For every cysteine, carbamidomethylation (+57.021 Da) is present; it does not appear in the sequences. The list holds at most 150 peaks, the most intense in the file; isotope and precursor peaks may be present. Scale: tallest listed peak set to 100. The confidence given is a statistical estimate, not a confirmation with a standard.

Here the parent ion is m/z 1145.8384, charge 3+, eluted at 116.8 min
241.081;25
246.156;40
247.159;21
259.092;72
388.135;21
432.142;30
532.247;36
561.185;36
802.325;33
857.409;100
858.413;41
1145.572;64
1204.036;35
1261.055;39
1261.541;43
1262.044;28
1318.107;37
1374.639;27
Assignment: [+42.0106]-MEEEQLLDYEEEQEEIQDKQPEVGGGDAR [strong, 90%]
Modifications: acetylation on the N-terminus; Molecular formula: C142H219N37O60S; Calculated mass: 3434.4944 Da; Intensity explained: 65%; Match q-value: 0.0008; Organism: Caenorhabditis elegans; Residues the ladder does not order: M1-E3, Q5-L6, D8-Q20, P21-V23, G24-D27, A28-R29
What each peak is: int EE-H2O (241.081), y2+ (246.156), int EE (259.092), int EEE (388.135), b3+ (432.142), y6+ (532.247), b4+ (561.185), b6+ (802.325), y9+ (857.409), y9+ isotope (858.413), y22++ (1261.055)

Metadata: Source species: Caenorhabditis elegans. Experimental condition: material: whole animals, neuronal proteins labelled by TurboID; genotype: pan-neuronal pkc-1(A160E) gain of function; pan-neuronal TurboID; time: young adult; extract: streptavidin-enriched proteins, total peptides. Proteins were subjected to digestion with trypsin. For these measurements the instrument was Q Exactive HF and fragmentation was done by HCD.